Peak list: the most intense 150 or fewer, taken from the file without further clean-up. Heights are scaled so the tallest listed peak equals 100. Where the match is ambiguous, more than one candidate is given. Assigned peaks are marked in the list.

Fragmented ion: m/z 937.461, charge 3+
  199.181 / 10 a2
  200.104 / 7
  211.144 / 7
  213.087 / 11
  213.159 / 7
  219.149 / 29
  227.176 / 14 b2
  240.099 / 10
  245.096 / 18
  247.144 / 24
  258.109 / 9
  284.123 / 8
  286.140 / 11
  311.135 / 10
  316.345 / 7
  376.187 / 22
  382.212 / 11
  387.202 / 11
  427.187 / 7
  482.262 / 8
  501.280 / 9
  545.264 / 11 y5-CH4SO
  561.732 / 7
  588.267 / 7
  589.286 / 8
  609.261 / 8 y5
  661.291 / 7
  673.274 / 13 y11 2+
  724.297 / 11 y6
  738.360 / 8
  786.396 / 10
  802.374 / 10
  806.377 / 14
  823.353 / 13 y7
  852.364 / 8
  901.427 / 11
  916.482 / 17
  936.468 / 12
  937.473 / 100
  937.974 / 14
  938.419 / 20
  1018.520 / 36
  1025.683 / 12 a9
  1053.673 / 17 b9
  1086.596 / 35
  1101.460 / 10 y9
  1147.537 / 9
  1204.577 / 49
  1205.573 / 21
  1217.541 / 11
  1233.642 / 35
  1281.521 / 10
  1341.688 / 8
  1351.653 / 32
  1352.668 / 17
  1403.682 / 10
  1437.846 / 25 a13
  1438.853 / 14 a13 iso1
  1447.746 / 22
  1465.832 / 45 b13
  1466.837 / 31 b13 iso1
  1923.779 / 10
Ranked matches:
- LLAIIRPYLPEGEPM(ox)YDVDAM(ox)TDR (confidence 0.90)
Modifications: oxidation on M15 and oxidation on M21; Calculated monoisotopic mass: 2809.3667 Da; Bond coverage: 7 of 23; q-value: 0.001; Precursor neutral mass: 2809.361 Da; Stretches of unproven order: A3-L9, P10-E13, P14-M15, Y16-D17, A20-R24

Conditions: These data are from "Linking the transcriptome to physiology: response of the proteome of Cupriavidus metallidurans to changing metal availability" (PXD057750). The sample comes from Cupriavidus metallidurans CH34. The sample: medium: Tris-buffered mineral salt medium with sodium gluconate. Digest: trypsin. Note that the data were acquired on Orbitrap Exploris 480 with HCD fragmentation.